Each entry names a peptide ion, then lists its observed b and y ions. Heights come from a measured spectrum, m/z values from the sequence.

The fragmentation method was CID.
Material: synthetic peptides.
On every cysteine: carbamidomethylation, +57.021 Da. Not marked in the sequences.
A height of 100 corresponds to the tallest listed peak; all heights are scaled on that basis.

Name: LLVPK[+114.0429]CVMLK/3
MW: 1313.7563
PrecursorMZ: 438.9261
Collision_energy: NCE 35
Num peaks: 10
227.175 20 b2
326.244 8 b3
333.221 1 b5^2
391.237 2 y3
446.741 1 y6^2
490.306 2 y4
495.267 73 y7^2
544.801 100 y8^2
601.343 9 y9^2
650.336 2 y5

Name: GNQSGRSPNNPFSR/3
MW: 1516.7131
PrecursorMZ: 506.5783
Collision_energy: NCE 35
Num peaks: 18
172.072 9 b2
253.640 14 y4^2
300.130 11 b3
310.661 3 y5^2
387.162 14 b4
409.219 6 y3
416.209 11 y7^2
444.184 57 b5
449.710 100 b9^2
459.725 11 y8^2
537.776 9 y9^2
566.286 100 y10^2
600.285 6 b6
609.802 100 y11^2
620.315 9 y5
628.792 3 b12^2
673.832 74 y12^2
687.317 6 b7

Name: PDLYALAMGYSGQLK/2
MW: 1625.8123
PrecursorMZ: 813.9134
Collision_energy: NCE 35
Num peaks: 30
260.197 3 y2
326.171 11 b3
388.255 2 y3
442.221 1 y8^2
445.277 15 y4
489.234 8 b4
532.309 30 y5
534.281 1 y10^2
560.271 20 b5
569.800 2 y11^2
651.332 2 y12^2
673.356 38 b6
695.372 27 y6
707.874 4 y13^2
744.393 50 b7
752.394 100 y7
765.387 2 y14^2
875.433 38 b8
883.434 77 y8
932.455 17 b9
954.471 87 y9
1067.555 42 y10
1095.518 12 b10
1138.593 32 y11
1182.550 13 b11
1239.571 3 b12
1301.656 11 y12
1367.630 7 b13
1414.740 4 y13
1480.714 9 b14